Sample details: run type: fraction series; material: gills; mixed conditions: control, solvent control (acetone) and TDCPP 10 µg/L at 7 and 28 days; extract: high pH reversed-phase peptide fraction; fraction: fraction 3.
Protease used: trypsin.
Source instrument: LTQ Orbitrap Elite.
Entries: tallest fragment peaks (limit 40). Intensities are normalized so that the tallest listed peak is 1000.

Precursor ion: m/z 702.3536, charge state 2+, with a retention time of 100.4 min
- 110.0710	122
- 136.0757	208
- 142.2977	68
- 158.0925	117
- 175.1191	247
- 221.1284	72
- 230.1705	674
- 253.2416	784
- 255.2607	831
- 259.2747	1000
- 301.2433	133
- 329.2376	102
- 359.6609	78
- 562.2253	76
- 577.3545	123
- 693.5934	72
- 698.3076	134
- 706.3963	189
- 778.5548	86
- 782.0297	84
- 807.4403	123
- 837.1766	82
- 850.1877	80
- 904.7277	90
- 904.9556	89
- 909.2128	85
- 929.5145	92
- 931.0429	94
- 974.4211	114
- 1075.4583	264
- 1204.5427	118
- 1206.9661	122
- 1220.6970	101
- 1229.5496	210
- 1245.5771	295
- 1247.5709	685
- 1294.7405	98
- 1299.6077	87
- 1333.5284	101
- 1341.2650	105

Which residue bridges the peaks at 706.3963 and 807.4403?
It works out to 101.0440, which fits threonine (T) (residue mass 101.0477).

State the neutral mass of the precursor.
1402.693 Da, calculated as (m/z − 1.00728) × 2.

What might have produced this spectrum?
[+229.1629]-VTFETYSGDR (0.99)

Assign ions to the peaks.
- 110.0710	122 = ?
- 136.0757	208 = imm. Y
- 142.2977	68 = ?
- 158.0925	117 = y1-NH3
- 175.1191	247 = y1
- 221.1284	72 = ?
- 230.1705	674 = whole tag
- 253.2416	784 = ?
- 255.2607	831 = ?
- 259.2747	1000 = ?
- 301.2433	133 = a1
- 329.2376	102 = b1
- 359.6609	78 = ?
- 562.2253	76 = ?
- 577.3545	123 = b3
- 693.5934	72 = ?
- 698.3076	134 = y6
- 706.3963	189 = b4
- 778.5548	86 = ?
- 782.0297	84 = ?
- 807.4403	123 = b5
- 837.1766	82 = ?
- 850.1877	80 = ?
- 904.7277	90 = ?
- 904.9556	89 = ?
- 909.2128	85 = ?
- 929.5145	92 = ?
- 931.0429	94 = ?
- 974.4211	114 = y8
- 1075.4583	264 = y9
- 1204.5427	118 = ?
- 1206.9661	122 = ?
- 1220.6970	101 = ?
- 1229.5496	210 = ?
- 1245.5771	295 = ?
- 1247.5709	685 = ?
- 1294.7405	98 = ?
- 1299.6077	87 = ?
- 1333.5284	101 = ?
- 1341.2650	105 = ?

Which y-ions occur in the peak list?
y1, y6, y8 and y9.